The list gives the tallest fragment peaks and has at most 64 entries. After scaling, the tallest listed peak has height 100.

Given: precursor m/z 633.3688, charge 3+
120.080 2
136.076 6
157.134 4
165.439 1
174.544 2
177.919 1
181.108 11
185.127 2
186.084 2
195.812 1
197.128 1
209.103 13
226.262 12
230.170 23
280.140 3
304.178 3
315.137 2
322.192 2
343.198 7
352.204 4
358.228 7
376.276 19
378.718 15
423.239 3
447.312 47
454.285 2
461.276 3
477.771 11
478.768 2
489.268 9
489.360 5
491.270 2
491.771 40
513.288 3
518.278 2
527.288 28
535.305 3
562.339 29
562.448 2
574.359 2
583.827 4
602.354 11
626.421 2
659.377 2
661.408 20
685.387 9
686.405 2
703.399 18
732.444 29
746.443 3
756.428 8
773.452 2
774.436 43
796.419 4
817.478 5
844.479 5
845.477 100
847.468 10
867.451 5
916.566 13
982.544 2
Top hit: (tmt)-QMLTAAHALAVDAK(tmt) [99%]
Theoretical neutral mass: 1897.0861 Da | Taxon: Homo sapiens | Observed mass: 1897.085 Da | Stretches of unproven order: none
Labelled peaks: internal AL-CO 157.134 | internal AH-CO 181.108 | internal AL 185.127 | internal AH 209.103 | intact tag 230.170 | internal AAH 280.140 | b1 358.228 | y1 376.276 | y2 447.312 | a2 461.276 | b2 489.268 | b7²⁺ 491.771 | b8-H2O²⁺ 518.278 | b8²⁺ 527.288 | y3 562.339 | a3 574.359 | b9²⁺ 583.827 | b3 602.354 | y4 661.408 | b4-H2O 685.387 | b4 703.399 | y5 732.444 | a5 746.443 | b5-H2O 756.428 | b5 774.436 | a6 817.478 | b6 845.477 | y7 916.566

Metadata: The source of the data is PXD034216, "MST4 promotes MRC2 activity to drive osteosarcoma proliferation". Species of origin: Homo sapiens. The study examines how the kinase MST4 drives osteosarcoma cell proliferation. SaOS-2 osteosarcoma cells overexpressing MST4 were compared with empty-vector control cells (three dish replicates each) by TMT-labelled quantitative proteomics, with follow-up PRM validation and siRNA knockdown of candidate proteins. Proteolysis was carried out with trypsin. Peptides were fragmented with HCD and the spectra were recorded on Orbitrap Fusion.